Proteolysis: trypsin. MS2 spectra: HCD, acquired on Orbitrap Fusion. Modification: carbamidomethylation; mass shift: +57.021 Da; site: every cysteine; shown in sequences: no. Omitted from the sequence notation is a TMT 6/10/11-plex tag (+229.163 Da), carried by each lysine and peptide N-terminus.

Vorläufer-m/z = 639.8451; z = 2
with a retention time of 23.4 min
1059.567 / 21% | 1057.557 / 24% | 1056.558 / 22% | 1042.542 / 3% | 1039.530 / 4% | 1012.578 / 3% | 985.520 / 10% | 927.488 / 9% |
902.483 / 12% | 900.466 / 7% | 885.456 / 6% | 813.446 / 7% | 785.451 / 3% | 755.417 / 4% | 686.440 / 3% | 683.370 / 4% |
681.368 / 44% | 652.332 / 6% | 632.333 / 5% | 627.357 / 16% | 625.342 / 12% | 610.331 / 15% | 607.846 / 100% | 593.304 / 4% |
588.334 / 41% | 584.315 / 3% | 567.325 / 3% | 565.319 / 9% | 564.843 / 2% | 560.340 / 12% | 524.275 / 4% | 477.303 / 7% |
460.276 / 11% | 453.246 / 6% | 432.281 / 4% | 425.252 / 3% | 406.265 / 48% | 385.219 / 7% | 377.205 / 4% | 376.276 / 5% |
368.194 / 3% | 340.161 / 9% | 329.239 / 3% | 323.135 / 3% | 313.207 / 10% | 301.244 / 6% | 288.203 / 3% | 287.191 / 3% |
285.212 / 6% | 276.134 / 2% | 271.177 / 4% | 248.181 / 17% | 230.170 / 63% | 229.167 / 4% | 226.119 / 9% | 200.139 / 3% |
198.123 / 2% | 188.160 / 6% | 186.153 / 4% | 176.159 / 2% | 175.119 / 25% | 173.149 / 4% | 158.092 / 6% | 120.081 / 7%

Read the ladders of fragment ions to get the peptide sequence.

Precursor neutral mass is 1277.676 Da (m/z 639.8451, charge state 2+).

y ions read from the C-terminal end; the starting point is water plus a proton (19.018):
y1 175.119: +156.101 = R
y2 288.203: +113.084 = L/I
y? 627.357: +339.154 = a gap of unknown composition
y? 755.417: +128.060 = Q
y? 902.483: +147.066 = F
Mass difference, last y ion to MH+: 376.20 = M(+15.99) with the terminal +229.16

b series (read from the N-terminus; start 1.007, a proton):
b1 377.205: +376.198 = M(+15.99) with the terminal +229.16
b2 524.275: +147.070 = F
b3 652.332: +128.057 = Q

Partial sequence: M[Oxidation]FQ{339.154}LR. Leu and Ile weigh the same, so both are written L.

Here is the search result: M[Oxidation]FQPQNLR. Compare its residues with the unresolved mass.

339.154 Da is PQN, whose residues add up to 339.154.
Its calculated mass is 1277.675 Da, and the precursor gives 1277.676.

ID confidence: 99%
Explained peaks: 120.08 (immonium F) | 158.09 (y1-NH3) | 175.12 (y1) | 230.17 (intact tag) | 271.18 (y2-NH3) | 288.20 (y2) | 377.21 (b1) | 385.22 (y3-NH3) | 460.28 (b2-CH4SO) | 524.28 (b2) | 588.33 (b3-CH4SO) | 607.85 (precursor-CH4SO^2) | 610.33 (y5-NH3) | 627.36 (y5) | 652.33 (b3) | 755.42 (y6) | 813.45 (b5-CH4SO) | 885.46 (y7-NH3) | 902.48 (y7) | 927.49 (b6-CH4SO)